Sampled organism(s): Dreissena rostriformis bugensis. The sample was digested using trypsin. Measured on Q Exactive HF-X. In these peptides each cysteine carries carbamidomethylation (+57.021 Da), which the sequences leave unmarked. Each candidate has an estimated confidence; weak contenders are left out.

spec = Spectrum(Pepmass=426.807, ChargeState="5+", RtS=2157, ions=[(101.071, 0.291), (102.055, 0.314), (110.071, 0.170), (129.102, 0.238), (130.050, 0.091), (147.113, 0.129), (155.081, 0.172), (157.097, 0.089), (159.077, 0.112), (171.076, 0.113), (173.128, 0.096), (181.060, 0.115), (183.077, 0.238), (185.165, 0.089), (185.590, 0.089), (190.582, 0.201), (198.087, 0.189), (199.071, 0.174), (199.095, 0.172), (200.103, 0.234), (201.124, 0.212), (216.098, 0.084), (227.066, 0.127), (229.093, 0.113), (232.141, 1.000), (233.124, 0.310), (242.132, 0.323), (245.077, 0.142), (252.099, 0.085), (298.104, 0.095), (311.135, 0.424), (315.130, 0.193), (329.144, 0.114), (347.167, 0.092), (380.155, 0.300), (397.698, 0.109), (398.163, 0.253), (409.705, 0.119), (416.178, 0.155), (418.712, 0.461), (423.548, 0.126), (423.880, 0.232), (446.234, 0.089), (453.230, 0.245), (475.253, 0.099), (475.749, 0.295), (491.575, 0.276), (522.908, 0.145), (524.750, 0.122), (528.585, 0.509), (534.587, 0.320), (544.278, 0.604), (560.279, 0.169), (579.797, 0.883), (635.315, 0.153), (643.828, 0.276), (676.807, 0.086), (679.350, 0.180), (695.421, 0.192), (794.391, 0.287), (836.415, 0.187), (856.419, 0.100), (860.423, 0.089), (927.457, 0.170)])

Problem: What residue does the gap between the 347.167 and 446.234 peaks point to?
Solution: Measured gap 99.067 versus residue mass 99.068: a match to valine (V).

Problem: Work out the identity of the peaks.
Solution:
ion	m/z
y_2+	232.141
y_3+	347.167
y_4+	446.234
y_5+	560.279
y_7+	794.391
y_7++	397.698
y_8++	475.749
y_9++	544.278
y_10++	579.797
y_11++	643.828
y_12++	679.350
y_12+++	453.230
y_13+++	491.575
y_14+++	534.587
b_3+	329.144
b_4+	416.178
y_11-NH3++	635.315
b_2-H2O+	183.077
b_3-H2O+	311.135
b_4-H2O+	398.163
a_1+	102.055
internal SI-CO	173.128
internal QS-H2O	198.087
internal AQ	200.103
internal SI	201.124
internal QS	216.098
internal ED-H2O	227.066
internal ED	245.077
internal DAQ	315.130
imm. Q	101.071
imm. H	110.071

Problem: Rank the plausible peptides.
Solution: EAQSIEDAQAHRPHNVDGR
Certainty: 0.99
Competing matches: none

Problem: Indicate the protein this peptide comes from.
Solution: RRM domain-containing protein (DPMN_153994, A0A9D4J5B4, Dreissena polymorpha), residues 65 to 83.

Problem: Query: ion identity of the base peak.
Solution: You are looking at y_2+ at m/z 232.141, which corresponds to the last 2 residues (GR), charge 1+.

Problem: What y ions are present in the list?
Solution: y2, y3, y4, y5, y7, y8, y9, y10, y11, y12, y13 and y14.